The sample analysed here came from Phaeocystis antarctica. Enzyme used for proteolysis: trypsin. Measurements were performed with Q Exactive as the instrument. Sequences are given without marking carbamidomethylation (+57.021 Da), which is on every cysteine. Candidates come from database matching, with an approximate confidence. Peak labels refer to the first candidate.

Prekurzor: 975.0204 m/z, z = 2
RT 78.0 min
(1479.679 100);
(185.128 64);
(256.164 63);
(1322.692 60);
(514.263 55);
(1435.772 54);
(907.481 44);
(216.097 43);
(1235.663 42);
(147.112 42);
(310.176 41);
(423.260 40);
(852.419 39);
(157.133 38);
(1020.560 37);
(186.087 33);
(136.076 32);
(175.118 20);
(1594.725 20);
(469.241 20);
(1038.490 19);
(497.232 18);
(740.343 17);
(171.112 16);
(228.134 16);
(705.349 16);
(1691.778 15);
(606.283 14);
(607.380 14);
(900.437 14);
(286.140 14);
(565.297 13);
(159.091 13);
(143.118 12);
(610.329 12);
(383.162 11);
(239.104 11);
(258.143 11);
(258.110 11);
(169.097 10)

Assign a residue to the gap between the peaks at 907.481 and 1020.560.
Gap 113.079: leucine or isoleucine (L/I), residue mass 113.084.

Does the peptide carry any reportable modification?
Nope.

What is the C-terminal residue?
Residue: lysine (K).

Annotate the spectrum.
147.112 (y1); 310.176 (y2); 423.260 (y3); 607.380 (y5); 907.481 (y8); 1020.560 (y9); 1235.663 (y11); 1322.692 (y12); 1435.772 (y13); 186.087 (b2); 514.263 (b5); 383.162 (b4-H2O); 497.232 (b5-NH3); 143.118 (internal LG-CO); 157.133 (internal AI-CO); 171.112 (internal LG); 185.128 (internal AI); 216.097 (internal NT); 228.134 (internal NI); 136.076 (imm Y)

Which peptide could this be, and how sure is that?
1. ANTNILSSQLGQDAIIYK - high

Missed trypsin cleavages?
No missed sites.

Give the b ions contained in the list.
b2 and b5.

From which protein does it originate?
Uncharacterized protein (PANT1444_LOCUS8085, A0A7S0HFC4), residues 117 to 134.